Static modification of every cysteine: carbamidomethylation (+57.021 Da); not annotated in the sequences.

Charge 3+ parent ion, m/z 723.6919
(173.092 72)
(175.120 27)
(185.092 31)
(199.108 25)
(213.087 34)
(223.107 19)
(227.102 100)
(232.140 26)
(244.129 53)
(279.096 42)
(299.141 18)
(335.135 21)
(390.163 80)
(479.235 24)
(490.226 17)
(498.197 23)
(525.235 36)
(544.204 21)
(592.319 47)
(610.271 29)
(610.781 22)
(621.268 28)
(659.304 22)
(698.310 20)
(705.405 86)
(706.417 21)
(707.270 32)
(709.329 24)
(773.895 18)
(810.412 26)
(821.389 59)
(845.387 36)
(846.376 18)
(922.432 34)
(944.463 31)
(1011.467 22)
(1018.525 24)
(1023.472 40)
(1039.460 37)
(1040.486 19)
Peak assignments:
- b7, 705.405
- y7, 821.389
- b6, 592.319
- y9, 1023.472
- y8, 922.432
- y5, 621.268
- y1, 175.120
- y2, 232.140
- b5, 479.235
- b10, 1018.525
- y4, 490.226
Possible peptides:
- VNAGHLIPDTQTTVTMEEGR, probability 0.99
Modified residues: none
Theoretical neutral mass: 2168.0532 Da
Share of listed intensity explained: 30%
Bonds covered: 11 of 19
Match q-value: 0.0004
From protein: Glutamate carboxypeptidase, metallopeptidase (Rmet_4870, Q1LDP4)
Protein's organism: Cupriavidus metallidurans
Observed mass: 2168.054 Da

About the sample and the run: Derived from Cupriavidus metallidurans CH34. Experimental condition: medium: Tris-buffered mineral salt medium with sodium gluconate. Protease: trypsin. Fragmentation: HCD; instrument: Orbitrap Exploris 480.